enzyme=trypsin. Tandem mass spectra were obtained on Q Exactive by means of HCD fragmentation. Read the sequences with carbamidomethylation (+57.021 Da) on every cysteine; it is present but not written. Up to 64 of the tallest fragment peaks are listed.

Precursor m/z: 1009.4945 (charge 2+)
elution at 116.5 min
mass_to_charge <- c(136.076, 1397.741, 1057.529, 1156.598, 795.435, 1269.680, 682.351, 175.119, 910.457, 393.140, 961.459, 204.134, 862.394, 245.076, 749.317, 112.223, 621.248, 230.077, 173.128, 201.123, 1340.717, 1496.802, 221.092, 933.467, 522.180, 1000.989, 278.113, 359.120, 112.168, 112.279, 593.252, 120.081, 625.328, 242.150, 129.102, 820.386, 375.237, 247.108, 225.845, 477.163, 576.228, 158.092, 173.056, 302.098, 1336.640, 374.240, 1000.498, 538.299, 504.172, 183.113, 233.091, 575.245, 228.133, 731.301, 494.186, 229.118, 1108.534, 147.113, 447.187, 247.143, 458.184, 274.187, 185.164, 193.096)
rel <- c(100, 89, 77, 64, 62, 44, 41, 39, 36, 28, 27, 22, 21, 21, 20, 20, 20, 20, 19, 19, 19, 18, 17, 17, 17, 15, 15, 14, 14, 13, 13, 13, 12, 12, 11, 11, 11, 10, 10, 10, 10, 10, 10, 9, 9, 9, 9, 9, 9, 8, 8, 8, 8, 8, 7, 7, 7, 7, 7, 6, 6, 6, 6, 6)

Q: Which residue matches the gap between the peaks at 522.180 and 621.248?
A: The spacing of 99.068 matches valine (V), whose residue mass is 99.068.

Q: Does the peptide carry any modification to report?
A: Negative.

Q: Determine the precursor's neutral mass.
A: 2016.974 Da, which is the difference m/z − 1.00728 multiplied by 2.

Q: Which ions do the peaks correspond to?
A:
175.12 y1 +R
274.19 y2 +V
375.24 y3 +T
538.30 y4 +Y
625.33 y5 +S
682.35 y6 +G
795.44 y7 +I
910.46 y8 +D
1057.53 y9 +F
1156.60 y10 +V
1269.68 y11 +L
1340.72 y12 +A
1397.74 y13 +G
1496.80 y14 +V
221.09 b2 +YG
278.11 b3 +G
393.14 b4 +D
522.18 b5 +E
621.25 b6 +V
862.39 b9 +GAL
961.46 b10 +V
1108.53 b11 +F
1336.64 b13 +DI
158.09 y1-NH3
504.17 b5-H2O
731.30 b8-H2O
193.10 a2
494.19 a5
593.25 a6
933.47 a10
1000.50 precursor-H2O++
1000.99 precursor-NH3++
173.06 int GD
173.13 int TV-CO
183.11 int TV-H2O
201.12 int TV
228.13 int VGA
229.12 int EV
230.08 int GGD
242.15 int GAL
245.08 int DE
247.14 int VF
302.10 int GDE
359.12 int GGDE
120.08 immonium F
136.08 immonium Y

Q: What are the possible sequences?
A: YGGDEVGALVFDIGSYTVR (confidence 99%)

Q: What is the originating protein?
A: Actin-like protein 6A (ACTL6A, O96019), residues 6 to 24.

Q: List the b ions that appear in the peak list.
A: b2, b3, b4, b5, b6, b9, b10, b11 and b13.